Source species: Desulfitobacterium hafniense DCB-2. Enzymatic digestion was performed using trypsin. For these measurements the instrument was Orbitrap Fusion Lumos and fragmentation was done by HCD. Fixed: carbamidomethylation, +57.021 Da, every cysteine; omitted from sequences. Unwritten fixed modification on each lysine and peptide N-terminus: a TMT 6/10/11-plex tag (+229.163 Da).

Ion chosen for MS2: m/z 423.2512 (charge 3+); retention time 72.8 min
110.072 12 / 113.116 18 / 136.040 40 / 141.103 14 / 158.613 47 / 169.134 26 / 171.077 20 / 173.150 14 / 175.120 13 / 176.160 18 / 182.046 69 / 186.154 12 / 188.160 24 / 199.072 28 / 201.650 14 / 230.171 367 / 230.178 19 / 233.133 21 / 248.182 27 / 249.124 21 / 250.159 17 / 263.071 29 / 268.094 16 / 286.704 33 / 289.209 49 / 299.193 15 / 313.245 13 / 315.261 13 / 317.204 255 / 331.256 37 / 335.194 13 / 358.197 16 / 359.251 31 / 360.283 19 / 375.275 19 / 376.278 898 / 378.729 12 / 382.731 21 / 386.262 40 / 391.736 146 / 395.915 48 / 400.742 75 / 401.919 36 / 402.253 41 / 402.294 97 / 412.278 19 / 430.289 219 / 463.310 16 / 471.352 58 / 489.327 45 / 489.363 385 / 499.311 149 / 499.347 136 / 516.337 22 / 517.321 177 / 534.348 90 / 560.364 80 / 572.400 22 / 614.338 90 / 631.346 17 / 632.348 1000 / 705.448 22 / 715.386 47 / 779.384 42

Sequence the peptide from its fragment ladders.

With m/z 423.2512 and charge 3+, the precursor has a neutral mass of 1266.732 Da.

b ladder as read from the N-terminus, with a proton (1.007) as the base:
b1 317.204: +316.197 = S with the terminal +229.16
b2 430.289: +113.085 = L/I
b3 517.321: +87.032 = S
b4 632.348: +115.027 = D
b5 779.384: +147.036 = M(+15.99)
Gap between the last b ion and the whole peptide (MH+, less water): 470.34 = a gap (could be K(+229.16) + L/I, in either order)

Combined: SLSDM[Oxidation][470.34 Da]. These steps give only the mass of each gap. Each L may be isoleucine.

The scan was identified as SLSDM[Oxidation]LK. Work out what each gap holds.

LK[TMT6plex] weighs 470.342, for the gap of 470.34.
Total: 1266.726 Da calculated, 1266.732 Da from the precursor.

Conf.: 99%
Ion assignments:
  230.171 intact tag
  263.071 DM[Oxidation] internal
  289.209 a1
  317.204 b1
  359.251 y1-NH3
  376.278 y1
  401.919 precursor-CH4SO+++
  402.253 precursor-CH4SO+++ 13C
  402.294 a2
  412.278 b2-H2O
  430.289 b2
  471.352 y2-H2O
  489.327 a3
  489.363 y2
  499.311 b3-H2O
  517.321 b3
  572.400 y3-CH4SO
  614.338 b4-H2O
  632.348 b4
  715.386 b5-CH4SO
  779.384 b5